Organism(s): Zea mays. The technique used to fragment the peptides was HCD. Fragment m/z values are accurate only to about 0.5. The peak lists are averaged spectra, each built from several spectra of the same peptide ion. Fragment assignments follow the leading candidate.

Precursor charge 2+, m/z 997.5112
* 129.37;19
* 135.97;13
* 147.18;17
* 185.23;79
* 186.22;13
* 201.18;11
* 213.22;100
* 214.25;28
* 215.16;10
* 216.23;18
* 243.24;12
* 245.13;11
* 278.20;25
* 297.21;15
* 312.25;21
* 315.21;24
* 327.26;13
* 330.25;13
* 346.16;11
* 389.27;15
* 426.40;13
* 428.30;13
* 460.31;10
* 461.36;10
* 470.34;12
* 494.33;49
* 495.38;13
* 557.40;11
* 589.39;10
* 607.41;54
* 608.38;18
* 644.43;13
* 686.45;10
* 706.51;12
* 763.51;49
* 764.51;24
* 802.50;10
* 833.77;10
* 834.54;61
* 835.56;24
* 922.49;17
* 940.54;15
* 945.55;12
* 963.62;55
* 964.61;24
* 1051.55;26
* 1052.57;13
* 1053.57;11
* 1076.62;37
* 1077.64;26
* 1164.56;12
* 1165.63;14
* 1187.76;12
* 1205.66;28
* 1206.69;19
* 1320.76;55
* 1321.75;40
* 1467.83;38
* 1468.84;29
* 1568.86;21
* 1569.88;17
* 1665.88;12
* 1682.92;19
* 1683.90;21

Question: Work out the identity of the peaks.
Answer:
147.18  y1
278.20  y2
494.33  y4
607.41  y5
706.51  y6
763.51  y7
834.54  y8
963.62  y9
1076.62  y10
1205.66  y11
1320.76  y12
1467.83  y13
1568.86  y14
1682.92  y15
213.22  b2
312.25  b3
426.40  b4
389.27  y3-H2O
589.39  y5-H2O
945.55  y9-H2O
1187.76  y11-H2O
1665.88  y15-NH3
185.23  a2
495.38  y4 13C
608.38  y5 13C
764.51  y7 13C
835.56  y8 13C
964.61  y9 13C
1077.64  y10 13C
1206.69  y11 13C
1321.75  y12 13C
1468.84  y13 13C
1683.90  y15 13C

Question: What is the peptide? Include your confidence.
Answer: VLVNTFDELEAGVLSEMK (0.99)

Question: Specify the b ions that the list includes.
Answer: b2, b3 and b4.

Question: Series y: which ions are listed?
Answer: y1, y2, y4, y5, y6, y7, y8, y9, y10, y11, y12, y13, y14 and y15.

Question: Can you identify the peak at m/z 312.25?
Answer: Peak at m/z 312.25, assigned b3: the first 3 residues (VLV), charge 1+.